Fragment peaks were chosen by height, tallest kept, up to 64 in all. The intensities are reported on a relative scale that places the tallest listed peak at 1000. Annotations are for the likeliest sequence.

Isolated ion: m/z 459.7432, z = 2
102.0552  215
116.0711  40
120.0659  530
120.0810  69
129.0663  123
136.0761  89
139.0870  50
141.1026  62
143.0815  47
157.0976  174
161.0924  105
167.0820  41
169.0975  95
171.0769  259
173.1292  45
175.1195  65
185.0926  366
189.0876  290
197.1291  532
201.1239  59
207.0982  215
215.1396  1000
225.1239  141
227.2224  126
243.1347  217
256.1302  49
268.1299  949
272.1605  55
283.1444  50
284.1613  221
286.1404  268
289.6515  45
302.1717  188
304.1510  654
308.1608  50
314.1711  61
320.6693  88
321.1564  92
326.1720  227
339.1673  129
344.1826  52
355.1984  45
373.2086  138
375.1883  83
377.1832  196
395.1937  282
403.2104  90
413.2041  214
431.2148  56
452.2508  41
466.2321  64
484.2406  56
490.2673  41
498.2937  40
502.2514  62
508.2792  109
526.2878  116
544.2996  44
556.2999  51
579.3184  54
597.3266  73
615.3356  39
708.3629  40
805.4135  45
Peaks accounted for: y1 (120.07) | y2 (207.10) | y3 (304.15) | y4 (375.19) | b2 (243.13) | b3 (344.18) | b4 (431.21) | b5 (544.30) | b6 (615.34) | y2-H2O (189.09) | y3-H2O (286.14) | b2-H2O (225.12) | b3-H2O (326.17) | b4-H2O (413.20) | b5-H2O (526.29) | b6-H2O (597.33) | a1 (102.06) | a2 (215.14) | AP-CO internal (141.10) | PS-CO internal (157.10) | PS-H2O internal (167.08) | AP internal (169.10) | SL-CO internal (173.13) | PS internal (185.09) | SL internal (201.12) | APS internal (256.13) | SLA internal (272.16) | ITS-H2O internal (284.16) | ITS internal (302.17) | TSLA internal (373.21)
Peptide candidates:
  EITSLAPST [99%]
Formula: C39H67N9O16
Theoretical neutral mass: 917.4706 Da
Precursor error: +1.4 ppm
Cleavages seen: 7 of 8
Specificity: one end was not made by the enzyme

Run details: Organism of origin: Danio rerio. Digestion of the proteins employed trypsin. Method used for fragmentation: HCD.